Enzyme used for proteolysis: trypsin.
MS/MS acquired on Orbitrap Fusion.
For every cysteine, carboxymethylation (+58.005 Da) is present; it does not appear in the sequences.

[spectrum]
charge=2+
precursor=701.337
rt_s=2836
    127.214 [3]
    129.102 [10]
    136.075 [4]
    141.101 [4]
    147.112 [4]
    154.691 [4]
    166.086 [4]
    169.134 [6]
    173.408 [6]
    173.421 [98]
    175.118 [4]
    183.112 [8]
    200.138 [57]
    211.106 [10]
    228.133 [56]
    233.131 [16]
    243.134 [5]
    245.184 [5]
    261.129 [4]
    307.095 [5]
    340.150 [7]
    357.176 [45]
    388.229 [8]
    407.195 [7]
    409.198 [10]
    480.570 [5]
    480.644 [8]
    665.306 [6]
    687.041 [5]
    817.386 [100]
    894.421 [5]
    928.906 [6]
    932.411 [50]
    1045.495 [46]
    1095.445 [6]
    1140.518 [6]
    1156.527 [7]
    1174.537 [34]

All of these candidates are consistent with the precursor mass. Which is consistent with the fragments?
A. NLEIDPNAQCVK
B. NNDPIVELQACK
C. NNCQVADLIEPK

It's A: NLEIDPNAQCVK.

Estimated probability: 99%
Matched peaks:
y1-18	129.102
y1	147.112
a2	200.138
b2-17	211.106
b2	228.133
int LE	243.134
b3-17	340.150
b3	357.176
y3	407.195
y7^2	409.198
b6-17	665.306
y7	817.386
y8	932.411
y9	1045.495
y10-18	1156.527
y10	1174.537